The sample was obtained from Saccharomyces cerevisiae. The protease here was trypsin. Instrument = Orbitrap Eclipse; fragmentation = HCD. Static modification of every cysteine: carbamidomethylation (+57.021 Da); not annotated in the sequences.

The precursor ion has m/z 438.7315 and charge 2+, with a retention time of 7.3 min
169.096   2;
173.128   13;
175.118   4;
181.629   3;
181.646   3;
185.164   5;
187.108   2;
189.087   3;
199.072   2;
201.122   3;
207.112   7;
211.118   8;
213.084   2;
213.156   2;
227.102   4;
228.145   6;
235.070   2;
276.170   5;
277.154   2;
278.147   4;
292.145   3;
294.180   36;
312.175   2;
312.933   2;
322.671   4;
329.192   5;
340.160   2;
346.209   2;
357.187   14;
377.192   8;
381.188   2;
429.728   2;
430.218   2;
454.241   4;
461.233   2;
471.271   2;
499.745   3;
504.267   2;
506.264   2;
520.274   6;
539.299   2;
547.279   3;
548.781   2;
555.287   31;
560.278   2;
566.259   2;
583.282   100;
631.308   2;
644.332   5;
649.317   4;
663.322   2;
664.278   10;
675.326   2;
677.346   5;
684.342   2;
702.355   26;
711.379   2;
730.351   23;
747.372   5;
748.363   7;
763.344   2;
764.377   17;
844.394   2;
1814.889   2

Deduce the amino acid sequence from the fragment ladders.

Given a precursor m/z of 438.7315 and a charge of 2+, the neutral mass equals 875.448 Da.

Beginning at water plus a proton (19.018), read the y ions from the C-terminus:
y2 294.180: +275.162 = tentatively F + K, order unknown
y4 520.274: +226.094 = tentatively E + P, order unknown
y5 649.317: +129.043 = E
Spacing between the final y ion and MH+: 227.14 = tentatively A + R, or L/I + N, or Q + V, order unknown

b-ion ladder, read starting at the N-terminus, from a single proton (1.007):
b2 228.145: +227.138 = tentatively A + R, or L/I + N, or Q + V, order unknown
b3 357.187: +129.042 = E
b4 454.241: +97.054 = P
b5 583.282: +129.041 = E
b6 730.351: +147.069 = F
Taking water and the last b ion from MH+ leaves 128.09 = K

Reading, N- to C-terminus: {227.138}EPEFK (unresolved stretches are given as masses).

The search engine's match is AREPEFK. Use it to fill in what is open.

Gap 227.138 -> AR (227.138)
Its calculated mass is 875.450 Da, and the precursor gives 875.448.

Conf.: 0.99
Peak labels: b2-17 (211.118) | int EP (227.102) | b2 (228.145) | y2-18 (276.170) | y2-17 (277.154) | b5(2+) (292.145) | y2 (294.180) | a3 (329.192) | b3-17 (340.160) | b3 (357.187) | precursor-18(2+) (429.728) | precursor-17(2+) (430.218) | b4 (454.241) | y4 (520.274) | a5 (555.287) | b5-17 (566.259) | b5 (583.282) | y5-18 (631.308) | y5 (649.317) | a6 (702.355) | b6 (730.351)